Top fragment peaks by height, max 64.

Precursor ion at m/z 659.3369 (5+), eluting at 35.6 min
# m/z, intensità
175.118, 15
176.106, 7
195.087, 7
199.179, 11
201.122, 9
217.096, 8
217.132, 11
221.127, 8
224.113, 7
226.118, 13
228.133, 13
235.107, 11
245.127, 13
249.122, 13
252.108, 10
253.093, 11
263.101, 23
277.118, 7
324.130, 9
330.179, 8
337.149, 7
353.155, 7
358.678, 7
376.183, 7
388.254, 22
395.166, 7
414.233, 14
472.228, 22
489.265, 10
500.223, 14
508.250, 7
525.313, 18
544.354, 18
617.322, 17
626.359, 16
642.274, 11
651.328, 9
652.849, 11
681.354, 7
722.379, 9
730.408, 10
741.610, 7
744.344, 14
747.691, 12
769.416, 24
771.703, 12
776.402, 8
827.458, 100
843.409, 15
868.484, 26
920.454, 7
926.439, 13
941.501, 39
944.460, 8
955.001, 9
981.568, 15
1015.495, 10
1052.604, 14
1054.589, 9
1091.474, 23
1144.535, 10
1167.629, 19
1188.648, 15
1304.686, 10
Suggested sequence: FTNHPFVTAENKFEALAAHDAIVE[Methyl]THGALK (confidence 90%)
Mods: methylation on E24
Formula: C150H226N40O44
Calculated mass: 3291.6677 Da
Intensity explained: 39%
Bonds covered: 16 of 29
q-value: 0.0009
Source protein: Fumarate hydratase class II (fumC, A5FAJ1)
Neutral mass: 3291.648 Da
Residues the ladder does not order: F1-T2, N3-H4, P5-F6, N11-A18, G27-K30
Fragment matches:
| m/z | ion |
|---|---|
| 221.127 | a2 |
| 249.122 | b2 |
| 324.130 | internal-AHD |
| 353.155 | internal-TNH |
| 388.254 | y4 |
| 395.166 | internal-AAHD |
| 472.228 | a4 |
| 500.223 | b4 |
| 508.250 | b9++ |
| 525.313 | y5 |
| 626.359 | y6 |
| 652.849 | y12++ |
| 744.344 | b6 |
| 747.691 | b20+++ |
| 769.416 | y7 |
| 843.409 | b7 |
| 868.484 | y8 |
| 926.439 | b8-H2O |
| 944.460 | b8 |
| 981.568 | y9 |
| 1015.495 | b9 |
| 1052.604 | y10 |
| 1144.535 | b10 |
| 1167.629 | y11 |
| 1304.686 | y12 |

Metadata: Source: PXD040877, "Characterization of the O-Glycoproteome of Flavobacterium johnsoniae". In terms of species, the sample is from Flavobacterium johnsoniae UW101. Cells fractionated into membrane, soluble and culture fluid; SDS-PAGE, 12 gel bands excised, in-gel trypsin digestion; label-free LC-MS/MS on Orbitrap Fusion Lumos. The sample: strain: UW101; material: soluble fraction; extract: SDS-PAGE gel bands, trypsin digest. For digestion, trypsin was used. Instrument of acquisition: Orbitrap Fusion Lumos.